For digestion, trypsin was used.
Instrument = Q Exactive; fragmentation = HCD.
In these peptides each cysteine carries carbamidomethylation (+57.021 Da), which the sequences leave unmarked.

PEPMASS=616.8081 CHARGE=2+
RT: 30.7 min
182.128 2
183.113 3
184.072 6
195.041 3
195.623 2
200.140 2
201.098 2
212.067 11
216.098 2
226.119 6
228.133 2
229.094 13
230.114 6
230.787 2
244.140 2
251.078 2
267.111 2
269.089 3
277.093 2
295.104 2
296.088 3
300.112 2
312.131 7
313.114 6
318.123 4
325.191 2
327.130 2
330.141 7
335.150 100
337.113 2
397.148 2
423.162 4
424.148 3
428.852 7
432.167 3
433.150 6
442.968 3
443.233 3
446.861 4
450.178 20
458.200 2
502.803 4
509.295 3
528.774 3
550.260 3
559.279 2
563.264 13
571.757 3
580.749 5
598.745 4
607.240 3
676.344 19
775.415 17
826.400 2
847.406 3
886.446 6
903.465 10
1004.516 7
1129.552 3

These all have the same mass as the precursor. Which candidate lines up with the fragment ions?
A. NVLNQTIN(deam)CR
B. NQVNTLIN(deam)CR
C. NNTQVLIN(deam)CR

NNTQVLIN(deam)CR, candidate C.

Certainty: confident
Peaks accounted for:
y(2): 335.15
y(3): 450.18
y(4): 563.26
y(5): 676.34
y(6): 775.42
y(7): 903.47
y(8): 1004.52
b(2): 229.09
b(3): 330.14
b(4): 458.20
y(2)-NH3: 318.12
y(3)-H2O: 432.17
y(3)-NH3: 433.15
y(7)-NH3: 886.45
b(2)-NH3: 212.07
b(3)-H2O: 312.13
b(3)-NH3: 313.11
a(2): 201.10
internal QV-CO: 200.14
internal NT: 216.10
internal QV: 228.13
internal TQ: 230.11